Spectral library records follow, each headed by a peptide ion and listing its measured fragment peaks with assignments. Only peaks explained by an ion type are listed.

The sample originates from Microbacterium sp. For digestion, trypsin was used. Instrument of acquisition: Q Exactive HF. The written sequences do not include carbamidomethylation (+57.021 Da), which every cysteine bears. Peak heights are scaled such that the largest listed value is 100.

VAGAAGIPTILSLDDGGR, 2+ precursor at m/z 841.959
143.118 3 a2
171.113 4 b2
175.119 2 y1
199.109 1 internal PT
200.103 5 internal AGA
228.135 7 b3
242.150 2 internal AGI
257.125 3 internal GAAG
268.166 2 internal GIP
271.141 6 internal AGAA
271.177 3 a4
289.162 16 y3
294.182 1 internal IPT-H2O
299.172 6 b4
312.192 1 internal IPT
313.187 1 internal AAGI
339.201 1 internal AGIP
342.214 6 a5
370.209 6 b5
399.235 8 a6
404.189 6 y4
409.219 2 b6-H2O
427.231 12 b6
512.320 9 a7
519.215 1 y5
522.305 2 b7-H2O
540.315 5 b7
632.303 1 y6
719.332 4 y7
832.417 5 y8
945.497 2 y9
1046.552 2 y10
1125.593 5 y11-H2O
1143.603 100 y11
1256.689 3 y12
1313.707 12 y13
1384.746 6 y14
Reliability: 99%

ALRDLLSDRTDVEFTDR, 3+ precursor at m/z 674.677
157.133 23 a2
158.093 6 y1-NH3
175.119 100 y1
185.127 7 b2
229.118 4 internal DL
341.232 5 b3
456.259 6 b4
538.263 6 y4
667.308 7 y5
766.375 16 y6
884.485 18 b8
982.448 5 y8
Reliability: 90%